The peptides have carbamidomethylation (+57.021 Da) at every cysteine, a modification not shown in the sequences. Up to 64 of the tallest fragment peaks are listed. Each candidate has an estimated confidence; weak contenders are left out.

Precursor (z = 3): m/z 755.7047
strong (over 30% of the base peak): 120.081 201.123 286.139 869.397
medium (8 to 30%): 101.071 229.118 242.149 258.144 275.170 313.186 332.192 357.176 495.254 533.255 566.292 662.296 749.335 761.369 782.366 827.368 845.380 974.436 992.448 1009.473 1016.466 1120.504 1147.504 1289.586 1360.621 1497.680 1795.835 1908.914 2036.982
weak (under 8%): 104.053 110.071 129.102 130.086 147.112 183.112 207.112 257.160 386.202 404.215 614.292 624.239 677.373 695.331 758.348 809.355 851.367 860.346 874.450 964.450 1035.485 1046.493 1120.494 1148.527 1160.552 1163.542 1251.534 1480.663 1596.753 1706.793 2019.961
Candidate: DLGALAQVHAENGDIVEEEQK (0.99)
Modified residues: none; Calculated mass: 2264.0921 Da; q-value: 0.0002; Residues the ladder does not order: D1-L2, A6-Q7, G13-D14
Fragment ions:
y1 147.112
y2 275.170
y3 404.215
y4 533.255
y5 662.296
y6 761.369
y7 874.450
y9 1046.493
y10 1160.552
y11 1289.586
y12 1360.621
y13 1497.680
y13++ 749.335
y14 1596.753
y16 1795.835
y17 1908.914
y19 2036.982
b2 229.118
b3 286.139
b4 357.176
y1-H2O 129.102
y1-NH3 130.086
y2-H2O 257.160
y3-H2O 386.202
y13-NH3 1480.663
y15-H2O 1706.793
y19-NH3 2019.961
a2 201.123
a3 258.144
internal LGA 242.149
internal LAQ 313.186
imm Q 101.071
imm H 110.071

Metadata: Digestion enzyme: trypsin. Spectra from Orbitrap Fusion Lumos.